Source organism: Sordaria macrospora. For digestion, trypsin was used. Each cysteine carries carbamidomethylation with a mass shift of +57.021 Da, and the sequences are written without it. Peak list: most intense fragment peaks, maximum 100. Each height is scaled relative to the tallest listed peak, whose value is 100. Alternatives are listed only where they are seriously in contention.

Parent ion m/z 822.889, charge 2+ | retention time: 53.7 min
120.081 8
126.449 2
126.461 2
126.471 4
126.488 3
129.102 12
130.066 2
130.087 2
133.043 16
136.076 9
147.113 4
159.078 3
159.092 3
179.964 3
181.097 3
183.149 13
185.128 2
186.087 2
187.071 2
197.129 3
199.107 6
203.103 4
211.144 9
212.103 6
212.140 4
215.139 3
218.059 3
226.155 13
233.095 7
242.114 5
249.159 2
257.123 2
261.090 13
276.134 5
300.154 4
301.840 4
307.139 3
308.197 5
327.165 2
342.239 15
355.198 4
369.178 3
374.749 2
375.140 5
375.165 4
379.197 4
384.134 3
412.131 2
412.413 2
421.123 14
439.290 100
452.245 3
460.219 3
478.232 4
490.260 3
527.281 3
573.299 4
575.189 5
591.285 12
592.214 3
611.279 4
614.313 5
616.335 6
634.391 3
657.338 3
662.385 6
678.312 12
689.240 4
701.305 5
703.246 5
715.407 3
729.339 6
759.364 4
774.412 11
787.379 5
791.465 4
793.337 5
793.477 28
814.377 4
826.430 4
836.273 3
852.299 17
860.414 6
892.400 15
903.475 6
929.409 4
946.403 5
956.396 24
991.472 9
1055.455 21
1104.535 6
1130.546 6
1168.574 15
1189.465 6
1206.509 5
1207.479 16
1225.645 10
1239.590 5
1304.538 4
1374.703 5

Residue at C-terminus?
Leucine or isoleucine, i.e. L/I.

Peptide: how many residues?
Length: 14 residues.

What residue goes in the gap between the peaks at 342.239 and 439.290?
For a gap of 97.051, the match is proline (P), with residue mass 97.053.

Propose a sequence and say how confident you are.
MECGPNYPKEPPII (confidence 98%)

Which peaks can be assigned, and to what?
133.043	immonium C(cam)
136.076	immonium Y
233.095	a2
261.090	b2
308.197	int(PPI)
342.239	y3
355.198	int(PKE)
375.165	int(PNY)
421.123	b3
439.290	y4
527.281	y9-NH3++
575.189	b5
662.385	int(PKEPPI)
689.240	b6
793.477	y7
814.377	p-NH3++
852.299	b7
1189.465	b10-NH3
1206.509	b10